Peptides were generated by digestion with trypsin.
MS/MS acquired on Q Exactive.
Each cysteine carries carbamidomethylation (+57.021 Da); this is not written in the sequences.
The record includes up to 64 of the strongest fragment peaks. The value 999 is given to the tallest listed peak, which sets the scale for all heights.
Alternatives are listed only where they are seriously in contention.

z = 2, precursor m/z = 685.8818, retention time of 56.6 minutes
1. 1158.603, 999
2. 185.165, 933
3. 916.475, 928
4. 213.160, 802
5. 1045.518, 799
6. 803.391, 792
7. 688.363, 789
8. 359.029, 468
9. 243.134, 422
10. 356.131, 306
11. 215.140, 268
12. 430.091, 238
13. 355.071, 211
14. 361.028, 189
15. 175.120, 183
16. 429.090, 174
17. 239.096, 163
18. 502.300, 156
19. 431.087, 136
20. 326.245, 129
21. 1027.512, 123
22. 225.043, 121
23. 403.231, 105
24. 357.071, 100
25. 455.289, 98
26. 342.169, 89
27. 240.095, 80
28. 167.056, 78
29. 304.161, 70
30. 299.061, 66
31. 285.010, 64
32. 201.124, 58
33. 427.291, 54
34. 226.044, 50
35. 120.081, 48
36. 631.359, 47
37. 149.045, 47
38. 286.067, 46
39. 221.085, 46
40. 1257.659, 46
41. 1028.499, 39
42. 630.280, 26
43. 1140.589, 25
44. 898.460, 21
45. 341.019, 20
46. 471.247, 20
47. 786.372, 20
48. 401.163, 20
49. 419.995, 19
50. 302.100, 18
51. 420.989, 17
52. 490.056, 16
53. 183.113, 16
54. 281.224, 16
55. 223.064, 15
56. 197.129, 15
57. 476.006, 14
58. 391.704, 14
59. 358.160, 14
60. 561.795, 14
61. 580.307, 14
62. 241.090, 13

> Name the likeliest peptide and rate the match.
1) LVLELDGEVVER (0.99)

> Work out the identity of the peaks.
y1	175.120
a2	185.165
b2	213.160
int(LE-28)	215.140
int(LE)	243.134
int(DGE)	302.100
y2	304.161
b3	326.245
int(ELD)	358.160
y3	403.231
a4	427.291
b4	455.289
int(LELD)	471.247
y4	502.300
y6	688.363
y7-17	786.372
y7	803.391
y8-18	898.460
y8	916.475
y9-18	1027.512
y9-17	1028.499
y9	1045.518
y10-18	1140.589
y10	1158.603

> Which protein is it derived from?
NADH-quinone oxidoreductase subunit D (nuoD, Q57DU8), residues 26 to 37.